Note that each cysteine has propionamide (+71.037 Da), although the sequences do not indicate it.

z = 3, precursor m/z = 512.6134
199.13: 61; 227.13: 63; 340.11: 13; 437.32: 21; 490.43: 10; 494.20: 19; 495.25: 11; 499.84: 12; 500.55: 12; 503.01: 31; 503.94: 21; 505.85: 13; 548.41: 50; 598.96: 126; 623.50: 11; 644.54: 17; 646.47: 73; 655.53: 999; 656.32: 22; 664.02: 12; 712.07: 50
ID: IILTGQM[Oxidation]HGPDLPK (confidence 90%)
Modified residues: oxidation on M7; Chemical formula: C68H114N18O20S; Monoisotopic mass: 1534.8177 Da; Precursor error: +0.4 ppm; Share of listed intensity explained: 84%; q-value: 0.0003; Species: Clostridioides difficile
Matched peaks:
199.13: a2+
437.32: y12+++
548.41: y10++
598.96: y11++
646.47: y12-H2O++
655.53: y12++
712.07: y13++

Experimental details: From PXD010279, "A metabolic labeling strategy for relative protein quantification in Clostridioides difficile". The sample analysed here came from Clostridioides difficile 630. Sample conditions: strain: 630Δerm; material: cells; extract: cytosolic protein fraction; medium: brain heart infusion (BHI) complex medium; time: late exponential phase; internal standard: 15N-labelled cells grown on 15N-CDCM. The digest was prepared with trypsin. Peptides were fragmented with CID and the spectra were recorded on LTQ Orbitrap Velos. Expect fragment mass errors of up to 0.5 m/z.